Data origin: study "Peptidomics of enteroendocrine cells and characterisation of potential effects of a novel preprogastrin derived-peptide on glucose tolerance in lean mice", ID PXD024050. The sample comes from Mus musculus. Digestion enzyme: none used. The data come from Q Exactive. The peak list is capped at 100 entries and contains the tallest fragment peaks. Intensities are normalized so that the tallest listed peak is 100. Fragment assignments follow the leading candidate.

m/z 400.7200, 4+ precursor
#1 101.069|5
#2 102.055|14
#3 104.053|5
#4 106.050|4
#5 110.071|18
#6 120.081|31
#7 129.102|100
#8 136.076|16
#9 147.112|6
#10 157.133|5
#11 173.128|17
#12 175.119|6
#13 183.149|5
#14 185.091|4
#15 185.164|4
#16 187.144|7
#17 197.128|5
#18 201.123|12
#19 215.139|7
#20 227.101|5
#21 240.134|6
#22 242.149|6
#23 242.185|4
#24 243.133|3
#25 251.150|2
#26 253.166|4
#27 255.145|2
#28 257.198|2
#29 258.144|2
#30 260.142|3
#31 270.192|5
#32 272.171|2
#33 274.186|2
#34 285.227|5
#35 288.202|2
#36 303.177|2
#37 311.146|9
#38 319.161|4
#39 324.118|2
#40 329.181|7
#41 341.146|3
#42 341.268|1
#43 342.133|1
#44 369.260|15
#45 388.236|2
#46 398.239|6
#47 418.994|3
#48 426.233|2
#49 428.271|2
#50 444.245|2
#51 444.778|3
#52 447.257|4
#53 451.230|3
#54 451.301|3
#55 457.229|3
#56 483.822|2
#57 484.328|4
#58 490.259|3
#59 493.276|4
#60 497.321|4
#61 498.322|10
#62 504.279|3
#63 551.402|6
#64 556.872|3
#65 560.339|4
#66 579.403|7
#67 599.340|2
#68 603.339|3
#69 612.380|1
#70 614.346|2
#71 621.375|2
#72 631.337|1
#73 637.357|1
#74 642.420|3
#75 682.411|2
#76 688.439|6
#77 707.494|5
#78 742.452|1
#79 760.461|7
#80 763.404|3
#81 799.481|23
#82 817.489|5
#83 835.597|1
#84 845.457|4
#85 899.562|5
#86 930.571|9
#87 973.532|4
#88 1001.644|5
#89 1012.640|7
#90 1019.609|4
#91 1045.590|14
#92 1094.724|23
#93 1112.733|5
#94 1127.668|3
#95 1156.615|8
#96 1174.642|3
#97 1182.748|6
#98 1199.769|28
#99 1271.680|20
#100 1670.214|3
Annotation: 319.16 [y3 +KDG] | 447.26 [y4 +K] | 560.34 [y5 +L] | 688.44 [y6 +K] | 817.49 [y7 +E] | 930.57 [y8 +L] | 1045.59 [y9 +D] | 1174.64 [y10 +E] | 1271.68 [y11 +P] | 242.15 [b2 +IQ] | 329.18 [b3 +S] | 426.23 [b4 +P] | 799.48 [y7-H2O] | 1156.62 [y10-H2O] | 398.24 [a4] | 102.06 [imm. E]
Interpretation: IQSPEDLEKLKKDG (confidence 99%)
Modifications: none
Mass error: -0.4 ppm
Share of listed intensity explained: 20%
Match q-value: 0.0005
Observed mass: 1598.851 Da